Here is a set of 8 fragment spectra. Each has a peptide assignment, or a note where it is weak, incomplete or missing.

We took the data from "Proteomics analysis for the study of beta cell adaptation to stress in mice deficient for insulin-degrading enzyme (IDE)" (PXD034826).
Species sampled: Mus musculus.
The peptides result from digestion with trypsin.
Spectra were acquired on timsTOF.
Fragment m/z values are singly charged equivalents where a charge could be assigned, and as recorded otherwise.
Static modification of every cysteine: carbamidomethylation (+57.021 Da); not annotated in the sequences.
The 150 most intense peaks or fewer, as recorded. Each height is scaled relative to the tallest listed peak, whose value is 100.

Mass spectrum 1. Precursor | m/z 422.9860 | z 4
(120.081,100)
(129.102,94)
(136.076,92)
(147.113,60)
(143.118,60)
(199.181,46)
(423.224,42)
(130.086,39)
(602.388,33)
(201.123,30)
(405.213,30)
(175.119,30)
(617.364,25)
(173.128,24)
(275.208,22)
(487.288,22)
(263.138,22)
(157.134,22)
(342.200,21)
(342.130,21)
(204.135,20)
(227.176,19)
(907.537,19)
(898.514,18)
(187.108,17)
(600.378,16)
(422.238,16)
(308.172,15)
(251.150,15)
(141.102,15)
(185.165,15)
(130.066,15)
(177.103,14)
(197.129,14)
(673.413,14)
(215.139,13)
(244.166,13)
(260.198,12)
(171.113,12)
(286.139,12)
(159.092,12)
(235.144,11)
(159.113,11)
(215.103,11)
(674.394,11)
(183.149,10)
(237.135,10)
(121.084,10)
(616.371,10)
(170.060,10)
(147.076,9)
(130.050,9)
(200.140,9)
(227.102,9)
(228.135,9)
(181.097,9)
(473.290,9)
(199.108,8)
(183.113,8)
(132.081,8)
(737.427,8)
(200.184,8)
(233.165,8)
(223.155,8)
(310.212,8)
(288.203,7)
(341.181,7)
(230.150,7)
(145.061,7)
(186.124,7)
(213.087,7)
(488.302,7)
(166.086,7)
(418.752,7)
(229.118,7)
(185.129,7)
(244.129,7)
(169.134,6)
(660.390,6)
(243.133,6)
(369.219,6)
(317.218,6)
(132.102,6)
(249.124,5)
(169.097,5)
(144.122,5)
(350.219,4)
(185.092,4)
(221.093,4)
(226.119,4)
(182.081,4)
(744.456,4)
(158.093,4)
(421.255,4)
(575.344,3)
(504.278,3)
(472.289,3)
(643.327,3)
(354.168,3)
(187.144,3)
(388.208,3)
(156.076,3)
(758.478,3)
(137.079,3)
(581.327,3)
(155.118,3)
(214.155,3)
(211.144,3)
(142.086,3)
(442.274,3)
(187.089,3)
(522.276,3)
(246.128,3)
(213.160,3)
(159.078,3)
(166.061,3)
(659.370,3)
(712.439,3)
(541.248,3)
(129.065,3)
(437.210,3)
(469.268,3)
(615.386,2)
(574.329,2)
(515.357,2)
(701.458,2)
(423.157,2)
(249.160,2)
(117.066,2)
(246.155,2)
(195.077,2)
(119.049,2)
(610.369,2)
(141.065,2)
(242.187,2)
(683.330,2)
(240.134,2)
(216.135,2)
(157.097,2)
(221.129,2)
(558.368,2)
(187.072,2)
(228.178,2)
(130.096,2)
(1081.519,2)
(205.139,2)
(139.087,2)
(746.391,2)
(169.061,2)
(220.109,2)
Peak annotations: 129.102 [y1-H2O], 147.113 [y1], 199.181 [a2], 130.086 [y1-NH3], 275.208 [y2], 487.288 [y4], 342.200 [b3], 342.130 [DPE internal], 227.176 [b2], 907.537 [y8], 187.108 [y3-NH3 2+], 600.378 [y5], 308.172 [AVH internal], 286.139 [DVA internal], 235.144 [y4-H2O 2+], 737.427 [y6], 200.184 [a2 iso1], 341.181 [PDK internal], 418.752 [y7 2+], 369.219 [y6 2+], 350.219 [VHL internal], 421.255 [AVHL internal], 683.330 [b6], 228.178 [b2 iso1]
Possible sequences: {"LLDPEDVAVHLPDKK": 0.99}
PTMs: none
Molecular formula: C76H125N19O24
Share of listed intensity explained: 29%
Observed mass: 1687.915 Da

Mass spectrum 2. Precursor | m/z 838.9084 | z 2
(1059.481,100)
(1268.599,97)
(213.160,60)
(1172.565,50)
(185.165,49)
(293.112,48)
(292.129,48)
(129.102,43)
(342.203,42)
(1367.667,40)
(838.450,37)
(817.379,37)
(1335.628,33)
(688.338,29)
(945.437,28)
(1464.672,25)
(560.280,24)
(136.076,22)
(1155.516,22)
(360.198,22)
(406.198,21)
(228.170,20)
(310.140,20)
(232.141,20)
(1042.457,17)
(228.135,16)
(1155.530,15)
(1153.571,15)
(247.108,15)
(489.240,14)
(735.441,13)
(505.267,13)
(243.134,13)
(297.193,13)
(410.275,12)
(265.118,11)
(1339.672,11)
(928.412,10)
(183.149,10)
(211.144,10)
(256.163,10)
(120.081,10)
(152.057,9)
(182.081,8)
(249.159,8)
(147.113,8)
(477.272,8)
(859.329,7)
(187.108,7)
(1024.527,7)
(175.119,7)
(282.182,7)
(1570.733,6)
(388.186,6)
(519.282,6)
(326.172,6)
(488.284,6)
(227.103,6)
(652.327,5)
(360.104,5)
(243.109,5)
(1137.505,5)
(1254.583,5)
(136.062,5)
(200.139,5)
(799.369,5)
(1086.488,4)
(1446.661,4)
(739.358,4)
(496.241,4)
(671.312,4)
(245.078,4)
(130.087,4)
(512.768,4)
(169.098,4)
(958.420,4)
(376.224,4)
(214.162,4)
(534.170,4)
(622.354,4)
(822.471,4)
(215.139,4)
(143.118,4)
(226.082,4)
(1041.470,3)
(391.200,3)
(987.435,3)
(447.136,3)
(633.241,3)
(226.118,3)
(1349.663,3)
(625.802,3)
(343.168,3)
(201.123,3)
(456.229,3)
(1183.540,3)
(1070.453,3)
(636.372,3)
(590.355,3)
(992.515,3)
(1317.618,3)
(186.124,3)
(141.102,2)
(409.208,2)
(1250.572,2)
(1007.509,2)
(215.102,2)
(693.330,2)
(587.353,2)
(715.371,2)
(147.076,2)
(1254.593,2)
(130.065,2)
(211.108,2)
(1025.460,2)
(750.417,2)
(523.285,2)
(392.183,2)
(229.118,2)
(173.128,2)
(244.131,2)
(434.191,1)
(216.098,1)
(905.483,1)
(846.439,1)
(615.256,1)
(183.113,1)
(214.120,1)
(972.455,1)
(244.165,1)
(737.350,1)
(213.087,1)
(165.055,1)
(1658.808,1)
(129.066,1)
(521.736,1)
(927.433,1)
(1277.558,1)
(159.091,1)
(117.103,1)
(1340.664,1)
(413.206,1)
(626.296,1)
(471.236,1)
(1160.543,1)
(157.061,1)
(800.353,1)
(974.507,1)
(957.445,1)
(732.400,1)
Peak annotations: 1268.599 [b11], 213.160 [b2], 1172.565 [y10], 185.165 [a2], 342.203 [b3], 1335.628 [y11], 1464.672 [y12], 136.076 [immonium Y], 1155.516 [y10-NH3], 406.198 [LEY internal], 505.267 [b4], 120.081 [immonium F], 477.272 [a4], 175.119 [y1], 388.186 [LEY-H2O internal], 652.327 [b5], 1446.661 [y12-H2O], 739.358 [b6], 214.162 [b2 iso1], 625.802 [b11-H2O 2+], 1317.618 [y11-H2O], 1250.572 [b11-H2O]
Possible sequences: {"VLEYFSAFSHSFSR": 0.35, "VLEFYSAFSHSFSR": 0.10}
Two adjacent residues could be the other way round.
Observed mass: 1675.802 Da

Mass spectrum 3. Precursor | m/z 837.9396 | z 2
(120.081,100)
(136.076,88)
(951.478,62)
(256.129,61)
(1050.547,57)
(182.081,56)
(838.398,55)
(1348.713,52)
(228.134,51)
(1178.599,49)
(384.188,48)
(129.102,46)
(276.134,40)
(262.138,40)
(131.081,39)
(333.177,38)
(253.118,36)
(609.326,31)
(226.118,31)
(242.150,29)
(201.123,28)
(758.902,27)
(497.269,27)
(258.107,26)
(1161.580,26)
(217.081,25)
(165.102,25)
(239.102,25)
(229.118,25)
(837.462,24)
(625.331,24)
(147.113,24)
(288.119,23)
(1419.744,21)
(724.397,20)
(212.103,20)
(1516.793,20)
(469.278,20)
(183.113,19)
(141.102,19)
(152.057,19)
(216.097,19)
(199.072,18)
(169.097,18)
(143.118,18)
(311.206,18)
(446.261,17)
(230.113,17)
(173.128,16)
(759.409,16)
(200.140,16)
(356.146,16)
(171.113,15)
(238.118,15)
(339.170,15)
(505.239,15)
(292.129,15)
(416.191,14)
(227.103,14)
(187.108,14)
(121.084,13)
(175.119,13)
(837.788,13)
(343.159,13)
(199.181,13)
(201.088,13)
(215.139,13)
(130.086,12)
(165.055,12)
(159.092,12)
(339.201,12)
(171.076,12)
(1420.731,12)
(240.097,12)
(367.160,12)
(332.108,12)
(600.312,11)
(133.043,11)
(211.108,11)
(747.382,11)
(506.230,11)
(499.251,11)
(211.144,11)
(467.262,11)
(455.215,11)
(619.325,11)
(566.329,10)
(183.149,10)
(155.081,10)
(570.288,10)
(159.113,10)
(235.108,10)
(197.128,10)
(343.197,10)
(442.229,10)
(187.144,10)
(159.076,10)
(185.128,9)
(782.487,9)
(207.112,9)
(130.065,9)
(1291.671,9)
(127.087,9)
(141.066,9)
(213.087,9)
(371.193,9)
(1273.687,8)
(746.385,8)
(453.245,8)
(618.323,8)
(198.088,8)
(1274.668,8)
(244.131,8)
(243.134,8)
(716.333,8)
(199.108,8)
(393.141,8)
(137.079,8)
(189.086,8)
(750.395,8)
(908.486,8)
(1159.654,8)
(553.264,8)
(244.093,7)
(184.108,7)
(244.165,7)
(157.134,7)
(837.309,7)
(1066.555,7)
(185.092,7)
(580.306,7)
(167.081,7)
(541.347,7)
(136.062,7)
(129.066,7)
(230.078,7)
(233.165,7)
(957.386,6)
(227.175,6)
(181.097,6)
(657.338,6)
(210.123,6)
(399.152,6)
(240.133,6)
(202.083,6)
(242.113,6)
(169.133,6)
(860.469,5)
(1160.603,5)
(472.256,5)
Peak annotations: 256.129 [b3], 1050.547 [y12], 228.134 [a3], 1178.599 [y13], 384.188 [b4], 129.102 [y1-H2O], 131.081 [a2], 758.902 [y16 2+], 497.269 [b5], 1161.580 [y13-NH3], 625.331 [b6], 147.113 [y1], 1419.744 [y15], 1516.793 [y16], 469.278 [a5], 759.409 [y16 2+ iso1], 238.118 [b3-H2O], 187.108 [y2-NH3], 130.086 [y1-NH3], 339.201 [PQI internal], 367.160 [b4-NH3], 467.262 [y5-H2O], 159.076 [b2], 1291.671 [y14], 141.066 [b2-H2O], 1273.687 [y14-H2O], 1274.668 [y14-NH3], 750.395 [y16-NH3 2+], 908.486 [y10], 240.133 [AAP internal], 1160.603 [y13-H2O]
Possible sequences: {"GTPQIQAAAAPSPSPPGK": 0.90}
PTMs: none
Molecular formula: C73H119N21O24
Share of listed intensity explained: 27%
Observed mass: 1673.865 Da

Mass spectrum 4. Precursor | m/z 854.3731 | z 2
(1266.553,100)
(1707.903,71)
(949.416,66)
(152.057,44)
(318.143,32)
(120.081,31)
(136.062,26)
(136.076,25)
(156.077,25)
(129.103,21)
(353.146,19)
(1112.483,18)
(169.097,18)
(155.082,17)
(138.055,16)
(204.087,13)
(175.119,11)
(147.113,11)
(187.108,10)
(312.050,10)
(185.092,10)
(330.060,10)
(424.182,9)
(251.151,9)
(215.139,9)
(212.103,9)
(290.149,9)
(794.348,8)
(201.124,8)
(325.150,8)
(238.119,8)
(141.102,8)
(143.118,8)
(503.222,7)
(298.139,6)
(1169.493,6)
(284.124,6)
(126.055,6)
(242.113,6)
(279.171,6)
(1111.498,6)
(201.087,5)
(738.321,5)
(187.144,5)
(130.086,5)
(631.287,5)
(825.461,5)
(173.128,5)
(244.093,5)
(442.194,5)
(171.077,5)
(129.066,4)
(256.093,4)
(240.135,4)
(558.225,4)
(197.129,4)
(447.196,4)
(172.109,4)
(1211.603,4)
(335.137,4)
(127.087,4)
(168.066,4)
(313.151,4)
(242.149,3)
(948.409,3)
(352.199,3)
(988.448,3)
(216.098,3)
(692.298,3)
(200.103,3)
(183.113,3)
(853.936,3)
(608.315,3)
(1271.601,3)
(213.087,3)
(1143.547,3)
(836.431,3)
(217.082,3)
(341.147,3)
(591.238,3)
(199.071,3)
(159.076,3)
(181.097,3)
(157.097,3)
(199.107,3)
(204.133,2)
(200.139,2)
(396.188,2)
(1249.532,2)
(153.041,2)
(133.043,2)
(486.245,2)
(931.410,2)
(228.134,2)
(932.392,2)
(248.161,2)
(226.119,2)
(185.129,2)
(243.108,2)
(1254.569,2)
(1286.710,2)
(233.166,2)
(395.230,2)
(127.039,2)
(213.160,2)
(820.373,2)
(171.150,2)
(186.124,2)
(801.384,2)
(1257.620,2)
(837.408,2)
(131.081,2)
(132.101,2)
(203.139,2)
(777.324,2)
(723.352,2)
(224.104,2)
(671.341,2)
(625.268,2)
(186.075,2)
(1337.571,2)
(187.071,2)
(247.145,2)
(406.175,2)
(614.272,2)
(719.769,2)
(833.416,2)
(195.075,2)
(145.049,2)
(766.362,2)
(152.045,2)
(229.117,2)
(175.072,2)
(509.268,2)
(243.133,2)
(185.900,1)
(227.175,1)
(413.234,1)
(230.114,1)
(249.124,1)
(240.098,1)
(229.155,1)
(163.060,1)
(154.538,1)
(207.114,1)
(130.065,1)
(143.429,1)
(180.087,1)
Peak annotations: 1266.553 [y10], 949.416 [y7], 318.143 [PGY internal], 136.076 [immonium Y], 156.077 [y1], 353.146 [b4-H2O], 1112.483 [y8], 424.182 [b5-H2O], 794.348 [PNYQQY internal], 503.222 [PNYQ internal], 1169.493 [y9], 242.113 [GSP internal], 738.321 [y5], 631.287 [PNYQQ internal], 442.194 [b5], 256.093 [b3-H2O], 558.225 [y4-NH3], 447.196 [y3], 313.151 [GSPA internal], 159.076 [a2], 1249.532 [y10-NH3], 932.392 [y7-NH3], 226.119 [APG internal], 224.104 [GSP-H2O internal], 625.268 [y10-NH3 2+], 187.071 [b2], 406.175 [NYQ internal]
Possible sequences: {"EGSPAPGYPNYQQYH": 0.95}
PTMs: none
Molecular formula: C77H102N20O25
Share of listed intensity explained: 36%
Observed mass: 1706.732 Da

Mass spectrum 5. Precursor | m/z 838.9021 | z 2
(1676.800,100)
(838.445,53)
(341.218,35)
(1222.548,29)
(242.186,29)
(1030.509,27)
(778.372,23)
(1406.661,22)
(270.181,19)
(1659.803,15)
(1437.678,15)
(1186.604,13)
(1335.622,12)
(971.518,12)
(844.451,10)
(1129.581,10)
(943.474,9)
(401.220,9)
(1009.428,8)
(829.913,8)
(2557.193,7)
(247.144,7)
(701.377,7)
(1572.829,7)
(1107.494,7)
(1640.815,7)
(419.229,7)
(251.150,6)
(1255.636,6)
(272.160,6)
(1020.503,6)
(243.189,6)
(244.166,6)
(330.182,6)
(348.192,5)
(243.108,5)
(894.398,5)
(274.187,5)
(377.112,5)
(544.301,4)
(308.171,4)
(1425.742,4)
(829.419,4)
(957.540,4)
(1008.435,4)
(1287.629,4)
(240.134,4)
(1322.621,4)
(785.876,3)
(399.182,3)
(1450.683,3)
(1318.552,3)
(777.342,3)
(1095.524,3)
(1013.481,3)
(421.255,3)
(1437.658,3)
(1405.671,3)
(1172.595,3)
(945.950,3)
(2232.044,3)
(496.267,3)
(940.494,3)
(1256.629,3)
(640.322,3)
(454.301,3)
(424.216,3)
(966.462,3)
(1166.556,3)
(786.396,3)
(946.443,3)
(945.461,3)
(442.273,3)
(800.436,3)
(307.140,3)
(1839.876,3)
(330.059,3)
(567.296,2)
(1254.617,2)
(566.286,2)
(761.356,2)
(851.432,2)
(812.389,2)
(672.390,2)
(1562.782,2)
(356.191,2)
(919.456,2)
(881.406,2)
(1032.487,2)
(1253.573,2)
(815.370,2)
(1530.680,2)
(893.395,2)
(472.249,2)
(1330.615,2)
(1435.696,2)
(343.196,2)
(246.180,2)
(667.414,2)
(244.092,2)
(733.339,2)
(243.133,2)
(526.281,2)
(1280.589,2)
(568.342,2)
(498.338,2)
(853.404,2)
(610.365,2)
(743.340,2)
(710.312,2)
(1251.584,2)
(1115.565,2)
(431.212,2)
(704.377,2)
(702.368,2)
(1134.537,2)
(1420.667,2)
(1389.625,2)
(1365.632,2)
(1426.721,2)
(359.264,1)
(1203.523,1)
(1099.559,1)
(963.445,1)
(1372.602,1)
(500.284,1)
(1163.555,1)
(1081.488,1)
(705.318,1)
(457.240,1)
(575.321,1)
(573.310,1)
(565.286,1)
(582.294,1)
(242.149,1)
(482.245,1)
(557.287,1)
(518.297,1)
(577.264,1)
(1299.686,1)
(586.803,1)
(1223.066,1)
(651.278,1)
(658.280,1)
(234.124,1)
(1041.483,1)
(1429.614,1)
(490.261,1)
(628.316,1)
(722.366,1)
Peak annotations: 1676.800 [precursor], 1437.678 [y13], 829.913 [precursor-H2O 2+], 240.134 [b2], 1322.621 [y12-H2O], 1318.552 [b12], 1095.524 [y9], 424.216 [b4], 966.462 [y8], 1166.556 [y10], 851.432 [y7], 1253.573 [y11], 1530.680 [b14], 246.180 [y2], 704.377 [y6], 1420.667 [y13-NH3], 359.264 [y3], 1203.523 [b11], 582.294 [b6]
Possible sequences: {"[-17.0265]-QKPSSAEDFTEDIVK": 0.90}
PTMs: cyclisation to pyroglutamate on the N-terminus
Molecular formula: C73H113N17O28
Share of listed intensity explained: 20%
Observed mass: 1675.790 Da

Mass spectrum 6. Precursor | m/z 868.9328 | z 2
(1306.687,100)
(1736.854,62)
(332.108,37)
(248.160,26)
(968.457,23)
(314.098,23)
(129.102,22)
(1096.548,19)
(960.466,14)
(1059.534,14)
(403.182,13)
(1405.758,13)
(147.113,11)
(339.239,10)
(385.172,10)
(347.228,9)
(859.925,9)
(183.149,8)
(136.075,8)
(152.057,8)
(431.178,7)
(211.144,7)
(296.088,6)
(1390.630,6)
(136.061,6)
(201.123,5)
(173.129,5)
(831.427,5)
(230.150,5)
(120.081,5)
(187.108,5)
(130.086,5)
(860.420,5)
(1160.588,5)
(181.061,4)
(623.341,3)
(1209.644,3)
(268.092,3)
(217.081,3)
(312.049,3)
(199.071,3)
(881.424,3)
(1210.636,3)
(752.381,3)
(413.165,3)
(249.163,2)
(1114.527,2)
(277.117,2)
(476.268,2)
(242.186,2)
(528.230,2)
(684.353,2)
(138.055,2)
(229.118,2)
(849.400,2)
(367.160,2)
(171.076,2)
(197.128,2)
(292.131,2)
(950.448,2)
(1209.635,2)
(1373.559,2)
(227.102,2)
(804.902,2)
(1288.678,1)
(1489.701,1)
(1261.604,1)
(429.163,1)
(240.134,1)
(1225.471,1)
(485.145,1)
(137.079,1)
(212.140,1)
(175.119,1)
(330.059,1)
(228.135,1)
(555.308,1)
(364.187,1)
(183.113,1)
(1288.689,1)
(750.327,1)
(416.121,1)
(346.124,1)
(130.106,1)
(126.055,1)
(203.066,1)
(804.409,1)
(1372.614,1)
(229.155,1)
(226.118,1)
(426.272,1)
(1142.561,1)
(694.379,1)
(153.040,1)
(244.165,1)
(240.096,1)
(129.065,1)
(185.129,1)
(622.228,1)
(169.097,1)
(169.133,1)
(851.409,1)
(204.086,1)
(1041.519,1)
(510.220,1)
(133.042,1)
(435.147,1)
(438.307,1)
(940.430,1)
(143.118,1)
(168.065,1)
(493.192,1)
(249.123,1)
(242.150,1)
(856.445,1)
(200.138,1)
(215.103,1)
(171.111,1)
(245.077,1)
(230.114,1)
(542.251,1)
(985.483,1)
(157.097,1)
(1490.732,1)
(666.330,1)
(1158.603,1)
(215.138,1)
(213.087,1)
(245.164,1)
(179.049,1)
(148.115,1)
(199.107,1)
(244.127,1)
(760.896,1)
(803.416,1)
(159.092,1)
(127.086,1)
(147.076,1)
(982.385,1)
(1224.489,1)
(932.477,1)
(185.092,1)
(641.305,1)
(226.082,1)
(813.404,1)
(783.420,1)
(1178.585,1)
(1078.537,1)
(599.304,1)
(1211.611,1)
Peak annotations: 1306.687 [y11], 1736.854 [precursor], 332.108 [b3], 248.160 [y2], 968.457 [y8], 314.098 [b3-H2O], 129.102 [y1-H2O], 1096.548 [y9], 403.182 [a4], 1405.758 [y12], 147.113 [y1], 339.239 [PLK internal], 347.228 [y3], 859.925 [precursor-H2O 2+], 183.149 [PL-CO internal], 431.178 [b4], 211.144 [PL internal], 1390.630 [b12], 201.123 [VT internal], 173.129 [VT-CO internal], 230.150 [y2-H2O], 120.081 [immonium F], 187.108 [DV-CO internal], 130.086 [y1-NH3], 860.420 [precursor-H2O 2+ iso1], 623.341 [y5], 217.081 [b2], 199.071 [b2-H2O], 881.424 [y7], 752.381 [y6], 413.165 [b4-H2O], 249.163 [y2 iso1], 1114.527 [b10], 277.117 [EF internal], 476.268 [y4], 242.186 [LK internal], 528.230 [b5], 684.353 [PLKSEE internal], 229.118 [EV internal], 197.128 [VP internal], 950.448 [y8-H2O], 1209.635 [y10], 1288.678 [y11-H2O], 1489.701 [b13], 1261.604 [b11], 183.113 [VT-H2O internal], 346.124 [SEE internal], 130.106 [y1-H2O iso1], 203.066 [SD internal], 804.409 [y14 2+], 1372.614 [b12-H2O], 426.272 [PLKS internal], 694.379 [y12-H2O 2+], 169.133 [VP-CO internal], 510.220 [b5-H2O], 438.307 [VPLK internal], 493.192 [SEEF internal], 249.123 [EF-CO internal], 856.445 [b8], 215.103 [DV internal], 985.483 [b9], 148.115 [y1 iso1], 760.896 [y13 2+], 1078.537 [y9-H2O]
Possible sequences: {"ESDVPLKSEEFEVTK": 0.99}
PTMs: none
Molecular formula: C76H121N17O29
Share of listed intensity explained: 77%
Observed mass: 1735.851 Da

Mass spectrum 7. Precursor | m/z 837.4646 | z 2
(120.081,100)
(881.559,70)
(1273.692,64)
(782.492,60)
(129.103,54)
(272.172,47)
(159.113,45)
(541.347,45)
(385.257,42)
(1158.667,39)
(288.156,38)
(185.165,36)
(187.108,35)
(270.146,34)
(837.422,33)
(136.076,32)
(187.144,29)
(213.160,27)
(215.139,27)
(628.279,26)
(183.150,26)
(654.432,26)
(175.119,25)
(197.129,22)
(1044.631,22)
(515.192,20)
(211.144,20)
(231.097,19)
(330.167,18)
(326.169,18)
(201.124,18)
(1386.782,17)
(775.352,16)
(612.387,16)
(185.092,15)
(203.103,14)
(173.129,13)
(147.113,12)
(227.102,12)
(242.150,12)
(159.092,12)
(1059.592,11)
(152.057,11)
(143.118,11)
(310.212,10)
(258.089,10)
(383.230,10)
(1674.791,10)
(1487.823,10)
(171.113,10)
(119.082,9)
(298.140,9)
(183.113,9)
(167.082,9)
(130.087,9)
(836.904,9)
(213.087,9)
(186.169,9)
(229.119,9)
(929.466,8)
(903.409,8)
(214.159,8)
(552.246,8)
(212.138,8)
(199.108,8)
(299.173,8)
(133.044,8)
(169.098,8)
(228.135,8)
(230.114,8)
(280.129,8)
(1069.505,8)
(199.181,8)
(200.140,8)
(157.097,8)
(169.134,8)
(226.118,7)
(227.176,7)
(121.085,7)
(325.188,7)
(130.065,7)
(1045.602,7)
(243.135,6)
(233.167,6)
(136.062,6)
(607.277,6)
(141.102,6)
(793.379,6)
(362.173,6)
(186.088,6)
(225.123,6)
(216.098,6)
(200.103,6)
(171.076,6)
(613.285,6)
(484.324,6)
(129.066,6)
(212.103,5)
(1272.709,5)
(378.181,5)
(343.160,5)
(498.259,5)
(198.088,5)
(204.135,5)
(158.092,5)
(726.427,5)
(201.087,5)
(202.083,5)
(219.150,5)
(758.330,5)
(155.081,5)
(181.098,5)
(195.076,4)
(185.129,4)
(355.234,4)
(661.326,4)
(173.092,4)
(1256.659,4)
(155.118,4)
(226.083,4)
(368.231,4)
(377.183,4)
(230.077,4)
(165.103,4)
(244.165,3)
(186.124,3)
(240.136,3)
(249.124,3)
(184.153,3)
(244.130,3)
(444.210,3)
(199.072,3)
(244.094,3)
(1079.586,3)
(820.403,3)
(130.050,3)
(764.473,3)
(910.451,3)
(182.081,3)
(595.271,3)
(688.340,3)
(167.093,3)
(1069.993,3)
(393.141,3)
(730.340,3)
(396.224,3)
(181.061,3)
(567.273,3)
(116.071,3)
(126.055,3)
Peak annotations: no assignments
Possible sequences: unknown
Observed mass: 1672.915 Da

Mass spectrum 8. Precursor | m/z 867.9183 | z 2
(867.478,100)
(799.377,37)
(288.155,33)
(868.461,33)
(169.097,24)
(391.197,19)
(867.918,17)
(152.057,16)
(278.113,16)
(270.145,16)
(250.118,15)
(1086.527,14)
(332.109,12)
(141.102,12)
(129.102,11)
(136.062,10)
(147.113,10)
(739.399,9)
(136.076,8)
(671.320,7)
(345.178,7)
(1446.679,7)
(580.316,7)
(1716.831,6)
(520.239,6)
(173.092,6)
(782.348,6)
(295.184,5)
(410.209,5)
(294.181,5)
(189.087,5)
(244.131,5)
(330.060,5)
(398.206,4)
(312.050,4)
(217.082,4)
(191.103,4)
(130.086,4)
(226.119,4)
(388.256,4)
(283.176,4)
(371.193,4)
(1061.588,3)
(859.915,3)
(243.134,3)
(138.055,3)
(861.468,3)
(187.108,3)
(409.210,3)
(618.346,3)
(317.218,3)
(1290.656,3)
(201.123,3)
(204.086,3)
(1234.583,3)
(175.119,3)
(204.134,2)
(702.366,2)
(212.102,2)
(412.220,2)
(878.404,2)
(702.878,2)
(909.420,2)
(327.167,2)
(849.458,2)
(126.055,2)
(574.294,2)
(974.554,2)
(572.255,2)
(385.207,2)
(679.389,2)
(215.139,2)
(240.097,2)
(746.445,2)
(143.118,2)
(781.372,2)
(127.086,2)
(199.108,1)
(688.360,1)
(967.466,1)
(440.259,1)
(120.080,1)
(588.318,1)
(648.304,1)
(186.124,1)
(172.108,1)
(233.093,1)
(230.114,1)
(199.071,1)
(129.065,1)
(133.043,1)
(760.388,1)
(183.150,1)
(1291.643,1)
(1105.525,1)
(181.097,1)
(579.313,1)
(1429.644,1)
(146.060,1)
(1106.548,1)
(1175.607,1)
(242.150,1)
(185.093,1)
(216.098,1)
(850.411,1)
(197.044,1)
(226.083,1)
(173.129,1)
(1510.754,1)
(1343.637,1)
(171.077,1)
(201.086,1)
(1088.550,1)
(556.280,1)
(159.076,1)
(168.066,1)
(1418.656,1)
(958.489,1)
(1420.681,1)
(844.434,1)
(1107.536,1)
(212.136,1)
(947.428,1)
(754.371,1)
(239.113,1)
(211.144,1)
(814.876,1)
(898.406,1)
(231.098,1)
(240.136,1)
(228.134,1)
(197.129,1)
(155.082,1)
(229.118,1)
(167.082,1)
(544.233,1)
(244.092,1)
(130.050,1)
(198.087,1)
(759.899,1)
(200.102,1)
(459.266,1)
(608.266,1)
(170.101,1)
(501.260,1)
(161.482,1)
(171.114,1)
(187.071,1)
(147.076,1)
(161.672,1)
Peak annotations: 332.109 [b3], 129.102 [y1-H2O], 147.113 [y1], 189.087 [a2], 217.082 [b2], 130.086 [y1-NH3], 388.256 [y4], 1061.588 [y10], 861.468 [y8], 618.346 [y6], 317.218 [y3], 1290.656 [y12], 702.366 [y13 2+], 974.554 [y9], 746.445 [y7], 588.318 [y11 2+], 199.071 [b2-H2O], 579.313 [y11-H2O 2+]
Possible sequences: {"SEDLDNSIDKTEAGIK": 0.85}
PTMs: none
Molecular formula: C71H119N19O31
Share of listed intensity explained: 11%
Observed mass: 1733.822 Da